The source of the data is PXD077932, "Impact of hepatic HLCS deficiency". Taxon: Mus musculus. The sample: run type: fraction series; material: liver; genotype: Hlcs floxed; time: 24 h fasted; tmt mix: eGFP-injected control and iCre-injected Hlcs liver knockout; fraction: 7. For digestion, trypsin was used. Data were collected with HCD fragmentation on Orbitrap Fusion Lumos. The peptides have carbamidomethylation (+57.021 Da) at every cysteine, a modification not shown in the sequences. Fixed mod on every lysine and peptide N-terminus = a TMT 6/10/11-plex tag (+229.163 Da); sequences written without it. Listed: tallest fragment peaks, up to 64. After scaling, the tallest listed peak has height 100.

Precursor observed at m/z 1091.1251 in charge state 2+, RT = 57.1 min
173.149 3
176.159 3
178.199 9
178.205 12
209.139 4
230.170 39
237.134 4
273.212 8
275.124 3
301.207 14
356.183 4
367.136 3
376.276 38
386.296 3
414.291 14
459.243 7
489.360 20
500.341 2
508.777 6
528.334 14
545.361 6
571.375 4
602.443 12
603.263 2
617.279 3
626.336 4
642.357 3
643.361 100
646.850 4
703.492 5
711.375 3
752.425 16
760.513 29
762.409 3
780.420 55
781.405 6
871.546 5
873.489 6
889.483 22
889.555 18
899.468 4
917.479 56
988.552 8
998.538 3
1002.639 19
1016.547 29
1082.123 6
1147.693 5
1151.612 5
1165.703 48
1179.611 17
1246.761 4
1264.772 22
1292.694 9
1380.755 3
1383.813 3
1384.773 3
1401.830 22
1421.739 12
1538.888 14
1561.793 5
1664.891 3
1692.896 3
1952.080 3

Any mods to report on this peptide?
None to report.

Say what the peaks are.
int. HV-CO	209.139
tag ion	230.170
int. HV	237.134
a1	273.212
int. HH	275.124
b1	301.207
int. NDH	367.136
y1	376.276
a2	386.296
b2	414.291
y2	489.360
a3	500.341
b7++	508.777
b3	528.334
y3	602.443
b4-NH3	626.336
b4	643.361
b9++	646.850
y4	703.492
b10++	711.375
a5	752.425
y5	760.513
b5-H2O	762.409
b5	780.420
b12-H2O++	781.405
y6-H2O	871.546
a6	889.483
y6	889.555
b6-H2O	899.468
b6	917.479
a7	988.552
b7-H2O	998.538
y7	1002.639
b7	1016.547
precursor-H2O++	1082.123
y8-H2O	1147.693
a8	1151.612
y8	1165.703
b8	1179.611
y9-H2O	1246.761
y9	1264.772
b9	1292.694
y10-H2O	1383.813
y10	1401.830
b10	1421.739
y11	1538.888
b12-H2O	1561.793
a13	1664.891
b13	1692.896

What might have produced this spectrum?
ALNDHHVYLEGTLLK
Probability correct: 99%